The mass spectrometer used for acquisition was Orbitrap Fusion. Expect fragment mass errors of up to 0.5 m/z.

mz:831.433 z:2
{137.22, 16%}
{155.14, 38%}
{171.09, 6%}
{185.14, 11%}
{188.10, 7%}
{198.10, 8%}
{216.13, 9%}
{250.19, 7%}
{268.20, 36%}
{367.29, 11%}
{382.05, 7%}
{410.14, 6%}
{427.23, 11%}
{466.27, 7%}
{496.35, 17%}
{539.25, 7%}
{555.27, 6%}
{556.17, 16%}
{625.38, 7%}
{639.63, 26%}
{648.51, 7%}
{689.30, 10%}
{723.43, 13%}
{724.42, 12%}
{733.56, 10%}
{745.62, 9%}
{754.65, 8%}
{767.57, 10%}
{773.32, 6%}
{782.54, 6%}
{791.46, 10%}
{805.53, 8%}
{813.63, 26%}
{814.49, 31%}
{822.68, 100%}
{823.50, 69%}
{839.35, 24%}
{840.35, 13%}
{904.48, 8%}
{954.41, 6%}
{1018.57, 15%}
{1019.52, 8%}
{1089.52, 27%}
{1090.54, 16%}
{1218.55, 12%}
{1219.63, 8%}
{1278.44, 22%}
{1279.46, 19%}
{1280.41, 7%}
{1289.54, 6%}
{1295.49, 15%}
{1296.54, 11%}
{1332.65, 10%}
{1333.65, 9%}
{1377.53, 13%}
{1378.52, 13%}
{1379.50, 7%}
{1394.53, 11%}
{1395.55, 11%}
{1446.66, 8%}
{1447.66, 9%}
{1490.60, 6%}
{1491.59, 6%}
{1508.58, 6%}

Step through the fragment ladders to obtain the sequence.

Taking the precursor at m/z 831.433 with its charge of 2+, we get a neutral mass of 1660.851 Da.

y series (read from the C-terminus; start 19.018, water plus a proton):
y(n) 155.14: +136.12 = a stretch of undetermined residues
y(n) 268.20: +113.06 = L/I
y(n) 367.29: +99.09 = V
y(n) 496.35: +129.06 = E
y(n) 625.38: +129.03 = E
y(n) 791.46: +166.08 = a stretch of undetermined residues
y(n) 904.48: +113.02 = L/I
y(n) 1018.57: +114.09 = N
y(n) 1089.52: +70.95 = A
y(n) 1218.55: +129.03 = E
y(n) 1332.65: +114.10 = N
y(n) 1446.66: +114.01 = N
MH+ - last y ion: 215.20 = a gap consistent with K/Q + S, or N + T

b ladder, read from the N-terminal end, beginning with a proton (1.007):
b2 216.13: +215.12 = a gap consistent with K/Q + S, or N + T
b(n) 1295.49: +1079.36 = a stretch of undetermined residues
b(n) 1394.53: +99.04 = V
MH+ less water exceeds the last b ion by 249.32, corresponding to a stretch of undetermined residues

That gives [215.12]NNEANL[166.08]EEVL[136.12]; these steps do not settle the rest. L = Leu or Ile.

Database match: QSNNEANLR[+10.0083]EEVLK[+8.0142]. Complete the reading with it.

- QS: calculated 215.091, observed 215.12
- R[+10.0083]: calculated 166.109, observed 166.08
- K[+8.0142]: calculated 136.109, observed 136.12
Whole peptide: calculated 1660.850 Da, measured 1660.851.

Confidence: high
Assignments:
137.22  y1-H2O
155.14  y1
188.10  a2
198.10  b2-H2O
216.13  b2
250.19  y2-H2O
268.20  y2
367.29  y3
427.23  b4-NH3
496.35  y4
555.27  b5-H2O
556.17  b5-NH3
625.38  y5
648.51  b11(2+)
767.57  y13(2+)
773.32  y6-H2O
791.46  y6
822.68  precursor-H2O(2+)
904.48  y7
1018.57  y8
1089.52  y9
1090.54  y9 isotope
1218.55  y10
1219.63  y10 isotope
1278.44  b11-NH3
1279.46  b11-NH3 isotope
1295.49  b11
1296.54  b11 isotope
1332.65  y11
1333.65  y11 isotope
1377.53  b12-NH3
1378.52  b12-NH3 isotope
1394.53  b12
1395.55  b12 isotope
1446.66  y12
1447.66  y12 isotope
1490.60  b13-NH3
1491.59  b13-NH3 isotope